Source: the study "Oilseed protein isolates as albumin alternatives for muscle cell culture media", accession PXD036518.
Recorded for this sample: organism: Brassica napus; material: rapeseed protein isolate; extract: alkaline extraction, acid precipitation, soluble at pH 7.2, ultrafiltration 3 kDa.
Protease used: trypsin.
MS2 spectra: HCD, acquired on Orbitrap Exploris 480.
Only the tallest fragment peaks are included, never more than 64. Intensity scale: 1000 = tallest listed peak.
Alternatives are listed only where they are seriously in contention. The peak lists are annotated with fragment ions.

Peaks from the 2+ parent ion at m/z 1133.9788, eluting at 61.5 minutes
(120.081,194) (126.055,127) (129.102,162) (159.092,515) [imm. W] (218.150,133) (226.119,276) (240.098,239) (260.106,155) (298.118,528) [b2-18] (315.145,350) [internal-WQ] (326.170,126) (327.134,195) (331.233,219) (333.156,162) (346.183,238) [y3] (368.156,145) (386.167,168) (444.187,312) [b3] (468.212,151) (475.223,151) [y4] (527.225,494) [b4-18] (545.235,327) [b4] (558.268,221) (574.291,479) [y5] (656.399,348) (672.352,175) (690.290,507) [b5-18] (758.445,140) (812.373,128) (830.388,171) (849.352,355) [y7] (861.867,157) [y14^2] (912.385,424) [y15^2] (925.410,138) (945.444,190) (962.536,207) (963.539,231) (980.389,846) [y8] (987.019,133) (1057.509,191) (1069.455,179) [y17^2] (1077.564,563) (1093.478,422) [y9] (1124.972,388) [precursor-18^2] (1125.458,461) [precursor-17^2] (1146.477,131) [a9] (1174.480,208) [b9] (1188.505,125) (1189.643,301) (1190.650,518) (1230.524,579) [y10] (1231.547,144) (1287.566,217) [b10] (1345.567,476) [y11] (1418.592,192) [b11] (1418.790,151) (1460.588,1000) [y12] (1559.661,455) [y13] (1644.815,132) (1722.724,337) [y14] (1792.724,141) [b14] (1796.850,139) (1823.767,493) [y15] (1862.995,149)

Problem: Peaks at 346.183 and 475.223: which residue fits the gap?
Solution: They sit 129.040 apart, and that matches glutamate (E) (residue mass 129.043).

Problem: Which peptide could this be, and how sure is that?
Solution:
1) [+42.0106]-SWQTYVDDHLMC[+57.0215]DVEGNR: 0.99